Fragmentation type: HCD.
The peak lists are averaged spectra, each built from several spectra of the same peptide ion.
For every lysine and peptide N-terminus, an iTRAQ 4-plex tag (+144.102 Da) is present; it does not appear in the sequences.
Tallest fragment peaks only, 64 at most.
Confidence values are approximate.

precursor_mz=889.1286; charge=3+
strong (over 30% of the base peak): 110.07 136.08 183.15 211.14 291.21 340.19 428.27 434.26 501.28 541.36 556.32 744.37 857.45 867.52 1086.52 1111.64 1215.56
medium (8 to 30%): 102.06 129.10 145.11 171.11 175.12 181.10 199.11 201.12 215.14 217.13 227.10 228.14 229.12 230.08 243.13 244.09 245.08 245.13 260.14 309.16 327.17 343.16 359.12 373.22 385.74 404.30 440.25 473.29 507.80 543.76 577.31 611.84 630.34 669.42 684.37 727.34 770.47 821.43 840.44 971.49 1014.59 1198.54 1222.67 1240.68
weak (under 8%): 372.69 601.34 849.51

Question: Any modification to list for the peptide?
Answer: No modifications to list.

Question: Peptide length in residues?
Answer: Number of residues: 20.

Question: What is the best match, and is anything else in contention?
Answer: DLQQDLNDEPLEPFPTQIHK (almost certain)

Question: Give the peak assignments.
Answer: imm. E = 102.06, imm. H = 110.07, whole tag = 145.11, int(PT-28) = 171.11, int(PT-18) = 181.10, int(PL-28) = 183.15, int(PT) = 199.11, int(DL-28) = 201.12, int(PL) = 211.14, int(LE-28) = 215.14, int(PF-28) = 217.13, int(EP) = 227.10, int(LN) = 228.14, int(DL) = 229.12, int(ND) = 230.08, int(LE) = 243.13, int(QD) = 244.09, int(DE) = 245.08, int(PF) = 245.13, b1 = 260.14, y1 = 291.21, int(PTQ-18) = 309.16, int(PTQ) = 327.17, int(EPL) = 340.19, int(DLN) = 343.16, int(NDE) = 359.12, b2 = 373.22, y5^2 = 385.74, y2 = 428.27, y6^2 = 434.26, int(PTQI) = 440.25, a3 = 473.29, b3 = 501.28, y7^2 = 507.80, y3 = 541.36, y8^2 = 556.32, int(PTQIH) = 577.31, y9-18^2 = 611.84, y4 = 669.42, int(PFPTQI) = 684.37, b5-17 = 727.34, b5 = 744.37, y5 = 770.47, y6-18 = 849.51, b6 = 857.45, y6 = 867.52, b7 = 971.49, y7 = 1014.59, b8 = 1086.52, y8 = 1111.64, b9-17 = 1198.54, b9 = 1215.56, y9-18 = 1222.67, y9 = 1240.68

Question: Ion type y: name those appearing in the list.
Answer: y1, y2, y3, y4, y5, y6, y7, y8 and y9.

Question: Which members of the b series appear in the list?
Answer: b1, b2, b3, b5, b6, b7, b8 and b9.

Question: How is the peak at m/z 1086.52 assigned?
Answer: At m/z 1086.52 the ion is b8, which denotes the first 8 residues (DLQQDLND), charge 1+.